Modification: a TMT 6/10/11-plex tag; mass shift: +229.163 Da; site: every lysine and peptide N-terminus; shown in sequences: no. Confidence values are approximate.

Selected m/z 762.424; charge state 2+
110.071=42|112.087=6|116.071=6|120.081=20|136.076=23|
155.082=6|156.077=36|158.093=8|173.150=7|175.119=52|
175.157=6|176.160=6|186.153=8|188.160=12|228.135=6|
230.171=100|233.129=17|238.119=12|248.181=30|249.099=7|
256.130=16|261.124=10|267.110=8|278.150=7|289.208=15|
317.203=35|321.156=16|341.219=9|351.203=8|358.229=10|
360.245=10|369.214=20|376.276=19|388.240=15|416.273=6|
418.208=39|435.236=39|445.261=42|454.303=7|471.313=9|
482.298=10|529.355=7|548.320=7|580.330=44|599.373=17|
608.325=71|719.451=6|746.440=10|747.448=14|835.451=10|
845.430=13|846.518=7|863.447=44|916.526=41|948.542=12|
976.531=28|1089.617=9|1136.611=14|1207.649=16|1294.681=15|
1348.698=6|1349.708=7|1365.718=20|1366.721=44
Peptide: SAGYPGTLIPYR, probability 99%
Share of listed intensity explained: 66%
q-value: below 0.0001
Protein: Dehydrogenase/reductase SDR family member 11 (DHRS11, Q6UWP2)
Neutral mass: 1522.833 Da
Residues the ladder does not order: P5-T7, P10-Y11
Interpreted peaks:
* 112.087 = immonium R-NH3
* 136.076 = immonium Y
* 155.082 = int(PG)
* 158.093 = y(1)-NH3
* 175.119 = y(1)
* 230.171 = cleaved tag
* 233.129 = int(YP-CO)
* 238.119 = int(PGT-H2O)
* 256.130 = int(PGT)
* 261.124 = int(YP)
* 289.208 = a(1)
* 317.203 = b(1)
* 321.156 = y(2)-NH3
* 360.245 = a(2)
* 369.214 = int(PGTL)
* 388.240 = b(2)
* 418.208 = y(3)-NH3
* 435.236 = y(3)
* 445.261 = b(3)
* 482.298 = int(PGTLI)
* 548.320 = y(4)
* 580.330 = a(4)
* 608.325 = b(4)
* 835.451 = a(7)
* 845.430 = b(7)-H2O
* 863.447 = b(7)
* 916.526 = y(8)
* 948.542 = a(8)
* 976.531 = b(8)
* 1089.617 = b(9)
* 1136.611 = y(10)
* 1207.649 = y(11)

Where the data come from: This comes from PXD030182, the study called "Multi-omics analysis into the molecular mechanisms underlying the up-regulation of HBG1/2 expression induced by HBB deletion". Taxon: Homo sapiens. The study asks how homozygous knockout of HBB in the human erythroid progenitor cell line HUDEP2 leads to up-regulation of HBG1/2 (fetal globin). Wild-type and HBB-knockout cells (three biological replicates each) were compared by ATAC-seq, RNA-seq, TMT-labelled proteomics and TiO2-enriched phosphoproteomics. Experimental condition: strain: HUDEP2; material: cells; mixed conditions: wild type and HBB knockout. Enzyme: trypsin. Mass spectrometer LTQ Orbitrap, fragmentation HCD.